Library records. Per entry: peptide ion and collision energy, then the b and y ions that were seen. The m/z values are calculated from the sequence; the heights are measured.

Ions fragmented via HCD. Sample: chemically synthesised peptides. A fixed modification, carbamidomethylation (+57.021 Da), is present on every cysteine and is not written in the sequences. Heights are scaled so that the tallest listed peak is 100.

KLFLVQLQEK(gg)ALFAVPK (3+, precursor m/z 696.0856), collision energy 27
147.113	9	y1
242.186	8	b2
244.166	100	y2
343.234	9	y3
365.237	5	b6^2
389.255	8	b3
414.271	9	y4
494.303	7	y8^2
502.339	9	b4
550.329	5	b9^2
558.824	5	y9^2
561.340	17	y5
601.407	27	b5
622.854	7	y10^2
671.398	10	b10^2
674.424	15	y6
679.396	9	y11^2
706.917	5	b11^2
729.466	18	b6
743.425	11	y12^2
745.461	25	y7
763.459	8	b12^2
792.959	8	y13^2
836.993	6	b13^2
842.550	19	b7
872.511	13	b14^2
922.046	23	b15^2
923.035	34	y15^2
970.608	13	b8
979.577	14	y16^2
987.599	15	y8
1099.651	10	b9
1116.641	23	y9
1244.700	7	y10

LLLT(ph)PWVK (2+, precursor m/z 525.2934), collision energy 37
147.113	14	y1
227.175	44	b2
246.181	22	y2
412.209	2	y6^2
432.261	11	y3
468.751	2	y7^2
529.313	100	y4
710.327	3	y5
823.411	15	y6
936.495	7	y7

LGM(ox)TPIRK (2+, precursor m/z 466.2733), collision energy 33
147.113	11	y1
171.113	17	b2
257.179	3	y4^2
303.214	9	y2
307.703	5	y5^2
318.148	13	b3
381.221	18	y6^2
393.221	1	b7^2
409.731	40	y7^2
416.298	2	y3
419.196	2	b4
513.351	100	y4
614.398	56	y5
761.434	15	y6
818.455	45	y7

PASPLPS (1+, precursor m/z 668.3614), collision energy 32
169.097	9	b2
203.103	100	y2
256.129	51	b3
316.187	8	y3
353.182	20	b4
413.239	17	y4
466.266	42	b5
500.271	8	y5
563.319	5	b6

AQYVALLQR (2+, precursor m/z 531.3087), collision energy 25
175.119	3	y1
200.103	72	b2
303.178	6	y2
363.166	28	b3
416.262	12	y3
431.761	3	y7^2
462.235	6	b4
495.790	2	y8^2
529.346	16	y4
533.272	3	b5
600.383	54	y5
646.356	2	b6
699.451	41	y6
862.515	100	y7

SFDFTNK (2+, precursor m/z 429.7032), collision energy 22
147.113	1	y1
235.108	30	b2
261.156	4	y2
350.135	9	b3
362.203	7	y3
386.187	8	y6^2
509.272	16	y4
624.299	100	y5
771.367	5	y6

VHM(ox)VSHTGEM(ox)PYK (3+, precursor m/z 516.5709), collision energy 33
147.113	28	y1
237.135	100	b2
310.176	8	y2
354.168	16	b6^2
384.170	14	b3
404.692	8	b7^2
407.229	30	y3
421.192	7	y7^2
433.203	3	b8^2
483.238	7	b4
489.721	20	y8^2
497.724	22	b9^2
533.237	12	y9^2
554.264	8	y4
570.270	8	b5
571.242	34	b10^2
582.771	11	y10^2
619.768	4	b11^2
656.289	42	y11^2
683.307	4	y5
701.300	2	b12^2
707.329	3	b6
724.818	15	y12^2
740.328	34	y6
841.376	37	y7
978.435	5	y8
994.441	2	b9
1065.467	6	y9
1141.476	2	b10
1164.535	2	y10

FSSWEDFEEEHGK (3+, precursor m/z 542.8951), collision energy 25
147.113	1	y1
204.134	5	y2
235.108	29	b2
341.193	5	y3
438.198	10	y7^2
470.236	4	y4
495.712	4	y8^2
560.233	13	y9^2
599.278	11	y5
637.262	2	b5
653.273	31	y10^2
696.789	100	y11^2
728.321	12	y6
740.305	75	y12^2
752.289	4	b6
875.389	7	y7
990.416	13	y8
1119.459	12	y9